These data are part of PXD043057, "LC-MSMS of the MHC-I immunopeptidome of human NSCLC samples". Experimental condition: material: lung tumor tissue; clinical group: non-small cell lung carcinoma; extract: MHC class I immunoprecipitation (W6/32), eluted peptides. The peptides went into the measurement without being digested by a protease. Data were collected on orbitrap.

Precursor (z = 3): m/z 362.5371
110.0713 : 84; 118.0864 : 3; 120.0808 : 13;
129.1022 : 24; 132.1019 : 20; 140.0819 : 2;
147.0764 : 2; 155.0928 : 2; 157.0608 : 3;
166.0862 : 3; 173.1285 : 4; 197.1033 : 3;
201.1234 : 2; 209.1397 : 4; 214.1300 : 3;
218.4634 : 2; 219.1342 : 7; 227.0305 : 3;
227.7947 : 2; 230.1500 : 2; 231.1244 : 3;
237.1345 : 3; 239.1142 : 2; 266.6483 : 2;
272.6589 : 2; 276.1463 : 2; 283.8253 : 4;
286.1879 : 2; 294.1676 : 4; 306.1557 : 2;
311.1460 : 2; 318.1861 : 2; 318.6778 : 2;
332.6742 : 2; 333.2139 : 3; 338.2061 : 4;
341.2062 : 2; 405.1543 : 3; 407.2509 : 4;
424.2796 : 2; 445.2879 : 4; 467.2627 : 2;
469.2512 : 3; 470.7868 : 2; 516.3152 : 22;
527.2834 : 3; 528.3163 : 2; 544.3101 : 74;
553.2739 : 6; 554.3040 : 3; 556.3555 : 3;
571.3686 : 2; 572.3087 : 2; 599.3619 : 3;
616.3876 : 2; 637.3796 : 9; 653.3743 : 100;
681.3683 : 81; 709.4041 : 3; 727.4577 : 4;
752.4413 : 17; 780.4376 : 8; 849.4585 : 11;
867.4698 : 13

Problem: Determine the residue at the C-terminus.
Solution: Leucine or isoleucine, symbol L/I.

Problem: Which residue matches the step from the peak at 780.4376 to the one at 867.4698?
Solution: The match is serine (S): gap 87.0322, residue mass 87.0320.

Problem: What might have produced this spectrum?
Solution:
- HRLHHVSSL (confidence 0.99)

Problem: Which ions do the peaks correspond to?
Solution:
110.0713,H immonium
132.1019,y1
201.1234,y2-H2O
209.1397,int(HV-CO)
219.1342,y2
237.1345,int(HV)
272.6589,b4 2+
294.1676,b2
332.6742,b5-NH3 2+
407.2509,b3
516.3152,a4
527.2834,b4-NH3
544.3101,b4
653.3743,a5
681.3683,b5
752.4413,a6
780.4376,b6
849.4585,b7-H2O
867.4698,b7

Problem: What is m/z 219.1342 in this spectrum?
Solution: The identity of the m/z 219.1342 peak is y2: the last 2 residues (SL), charge 1+.

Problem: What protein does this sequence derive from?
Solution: WD repeat-containing protein 1 (WDR1, O75083), residues 574 to 582.

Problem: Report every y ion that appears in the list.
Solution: y1 and y2.